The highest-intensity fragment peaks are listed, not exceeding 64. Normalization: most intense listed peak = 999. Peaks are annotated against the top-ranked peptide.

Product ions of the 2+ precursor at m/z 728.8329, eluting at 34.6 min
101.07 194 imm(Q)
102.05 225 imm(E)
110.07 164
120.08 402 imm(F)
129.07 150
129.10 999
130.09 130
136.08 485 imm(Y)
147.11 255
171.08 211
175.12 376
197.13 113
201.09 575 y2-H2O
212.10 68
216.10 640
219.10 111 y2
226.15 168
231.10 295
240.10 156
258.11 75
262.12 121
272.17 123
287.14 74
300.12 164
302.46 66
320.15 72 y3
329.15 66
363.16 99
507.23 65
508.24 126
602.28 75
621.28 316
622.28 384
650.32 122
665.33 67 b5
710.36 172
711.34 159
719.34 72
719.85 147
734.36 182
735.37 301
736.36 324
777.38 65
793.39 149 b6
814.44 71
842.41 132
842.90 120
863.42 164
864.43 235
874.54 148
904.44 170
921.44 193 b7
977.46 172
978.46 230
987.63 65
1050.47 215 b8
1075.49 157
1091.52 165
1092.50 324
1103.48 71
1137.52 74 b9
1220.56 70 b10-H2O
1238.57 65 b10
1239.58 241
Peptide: YPKFEQQESTEA
P(correct): 99%
Molecular formula: C64H93N15O24
Calculated mass: 1455.6518 Da
Matched intensity: 23%
Protein match: Glycine--tRNA ligase (100123216, A0A7M7GBT4)
Location: 726-737
Taxon: Nasonia vitripennis
Neutral mass: 1455.651 Da
Order not shown by the fragments: Y1-E5, E11-A12

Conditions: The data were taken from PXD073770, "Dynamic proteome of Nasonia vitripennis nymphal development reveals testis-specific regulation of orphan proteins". The specimen is from Nasonia vitripennis. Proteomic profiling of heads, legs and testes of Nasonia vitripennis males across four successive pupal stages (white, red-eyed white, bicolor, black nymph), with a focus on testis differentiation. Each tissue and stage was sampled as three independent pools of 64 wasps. Protein digestion was performed with trypsin. Acquisition instrument: Q Exactive HF.